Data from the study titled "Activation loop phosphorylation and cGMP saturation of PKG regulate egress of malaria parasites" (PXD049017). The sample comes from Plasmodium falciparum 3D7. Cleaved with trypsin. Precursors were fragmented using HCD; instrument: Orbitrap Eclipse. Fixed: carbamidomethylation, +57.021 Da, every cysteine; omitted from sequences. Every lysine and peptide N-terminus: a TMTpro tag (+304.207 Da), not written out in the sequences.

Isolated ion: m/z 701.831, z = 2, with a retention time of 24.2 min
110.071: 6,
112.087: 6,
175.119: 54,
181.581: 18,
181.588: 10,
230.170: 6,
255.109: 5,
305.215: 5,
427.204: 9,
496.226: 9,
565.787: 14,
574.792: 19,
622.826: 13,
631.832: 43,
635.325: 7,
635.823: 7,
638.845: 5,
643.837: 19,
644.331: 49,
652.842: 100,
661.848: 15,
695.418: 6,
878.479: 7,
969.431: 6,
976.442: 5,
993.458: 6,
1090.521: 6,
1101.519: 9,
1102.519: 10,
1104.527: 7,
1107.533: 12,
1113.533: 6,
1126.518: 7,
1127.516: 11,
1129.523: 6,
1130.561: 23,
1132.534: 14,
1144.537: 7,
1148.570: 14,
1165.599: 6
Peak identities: {"immonium H": 110.071, "immonium R-NH3": 112.087, "y1": 175.119, "tag ion": 305.215, "y3": 427.204, "y4-H3PO4": 496.226, "b7-H3PO4++": 565.787, "parent-H3PO4++": 652.842, "b3": 695.418, "b5-H3PO4": 878.479, "b6": 1113.533, "b7-H3PO4": 1130.561}
Proposed sequence: SFRNS(+79.97)HDR (confidence 98%)
Modified residues: phosphorylation on S5
Formula: C49[13C]7H89N18[15N]2O20P
Explained intensity: 42%
Species: Plasmodium falciparum